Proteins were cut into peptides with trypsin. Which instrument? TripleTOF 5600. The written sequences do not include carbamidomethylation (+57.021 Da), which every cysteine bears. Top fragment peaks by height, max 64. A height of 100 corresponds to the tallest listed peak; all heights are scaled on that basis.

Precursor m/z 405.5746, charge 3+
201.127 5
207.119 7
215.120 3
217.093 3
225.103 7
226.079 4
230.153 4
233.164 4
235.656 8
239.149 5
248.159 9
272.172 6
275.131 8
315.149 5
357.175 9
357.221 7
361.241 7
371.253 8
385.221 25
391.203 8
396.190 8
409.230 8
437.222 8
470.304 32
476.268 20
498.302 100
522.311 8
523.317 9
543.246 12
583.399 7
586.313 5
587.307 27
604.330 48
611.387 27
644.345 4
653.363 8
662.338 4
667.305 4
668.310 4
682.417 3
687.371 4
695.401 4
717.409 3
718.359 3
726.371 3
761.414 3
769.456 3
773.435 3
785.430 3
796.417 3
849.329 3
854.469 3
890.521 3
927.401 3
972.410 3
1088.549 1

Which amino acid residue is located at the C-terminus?
Residue: lysine (K).

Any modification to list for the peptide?
No reportable modification.

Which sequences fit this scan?
VREIIQDLTK
Estimated probability: 0.99

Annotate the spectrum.
498.302	b4
604.330	y5
470.304	a4
587.307	y5-17
611.387	b5
385.221	b3
476.268	y4
357.175	IQD internal
248.159	y2
357.221	a3
361.241	y3
239.149	b2-17
586.313	y5-18
230.153	y2-18
717.409	y6
854.469	b7

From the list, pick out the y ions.
y2, y3, y4, y5 and y6.